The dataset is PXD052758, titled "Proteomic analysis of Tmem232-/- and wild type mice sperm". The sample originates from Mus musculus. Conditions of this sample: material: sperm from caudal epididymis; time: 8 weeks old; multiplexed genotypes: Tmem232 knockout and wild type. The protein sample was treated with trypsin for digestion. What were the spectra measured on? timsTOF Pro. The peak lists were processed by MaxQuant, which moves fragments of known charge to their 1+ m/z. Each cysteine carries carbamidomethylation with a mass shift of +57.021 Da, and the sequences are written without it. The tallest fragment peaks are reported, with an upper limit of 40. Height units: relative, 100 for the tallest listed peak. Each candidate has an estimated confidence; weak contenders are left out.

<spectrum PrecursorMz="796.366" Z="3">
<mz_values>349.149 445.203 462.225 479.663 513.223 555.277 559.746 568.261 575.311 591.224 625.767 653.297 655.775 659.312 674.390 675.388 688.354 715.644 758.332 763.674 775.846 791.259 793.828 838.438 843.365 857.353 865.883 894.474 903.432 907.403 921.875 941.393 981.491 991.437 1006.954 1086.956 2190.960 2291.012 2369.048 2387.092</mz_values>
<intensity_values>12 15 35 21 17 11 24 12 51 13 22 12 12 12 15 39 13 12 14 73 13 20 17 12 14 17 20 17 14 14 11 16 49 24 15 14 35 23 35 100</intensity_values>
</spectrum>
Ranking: {"VPSSCKEGCICQSGYVLSNNK": 0.99}
Share of listed intensity explained: 34%
Cleavages seen: 10 of 20
Protein: Zonadhesin (Zan, E9PWQ7)
Location: 3612-3632
Species: Mus musculus
Neutral mass: 2386.076 Da
Stretches of unproven order: V1-P2, S3-K6, E7-I10, G14-Y15, N19-K21
Peak annotations: [(575.311, "y(5)"), (981.491, "y(9)"), (462.225, "y(4)"), (2190.960, "y(19)"), (559.746, "b(10)^2"), (857.353, "b(15)^2"), (894.474, "y(8)"), (445.203, "y(4)-NH3"), (674.390, "y(6)"), (1006.954, "b(18)^2"), (1086.956, "y(19)-H2O^2"), (659.312, "b(6)"), (555.277, "y(10)^2")]